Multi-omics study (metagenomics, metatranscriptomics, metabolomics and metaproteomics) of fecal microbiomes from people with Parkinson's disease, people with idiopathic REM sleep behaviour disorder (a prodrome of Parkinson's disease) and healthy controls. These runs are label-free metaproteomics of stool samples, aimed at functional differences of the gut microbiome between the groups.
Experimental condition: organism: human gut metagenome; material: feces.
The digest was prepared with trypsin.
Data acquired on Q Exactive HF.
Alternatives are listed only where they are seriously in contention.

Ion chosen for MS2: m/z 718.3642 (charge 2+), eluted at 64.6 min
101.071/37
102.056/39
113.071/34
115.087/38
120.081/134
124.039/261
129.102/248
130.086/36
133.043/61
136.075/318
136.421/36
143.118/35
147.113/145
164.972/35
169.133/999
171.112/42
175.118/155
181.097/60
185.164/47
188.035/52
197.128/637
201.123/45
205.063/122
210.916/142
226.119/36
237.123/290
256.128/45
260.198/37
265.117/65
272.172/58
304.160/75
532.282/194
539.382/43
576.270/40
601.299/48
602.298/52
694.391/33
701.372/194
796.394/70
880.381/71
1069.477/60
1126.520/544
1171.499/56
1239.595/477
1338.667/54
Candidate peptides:
#1 PVLGGSETYPYPR [almost certain]
Modified residues: none
Formula: C66H98N16O20
Precursor mass error: -0.3 ppm
Matched intensity: 64%
Bond coverage: 8 of 12
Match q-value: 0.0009
Residues whose order the peaks leave open: G5-E7, T8-Y9, P10-Y11
Annotated peaks: 102.056 is immonium E, 136.075 is immonium Y, 143.118 is int LG-CO, 169.133 is a2, 171.112 is int LG, 175.118 is y1, 197.128 is b2, 237.123 is int TY-CO, 265.117 is int TY, 272.172 is y2, 532.282 is y4, 796.394 is y6, 1069.477 is y9, 1126.520 is y10, 1239.595 is y11, 1338.667 is y12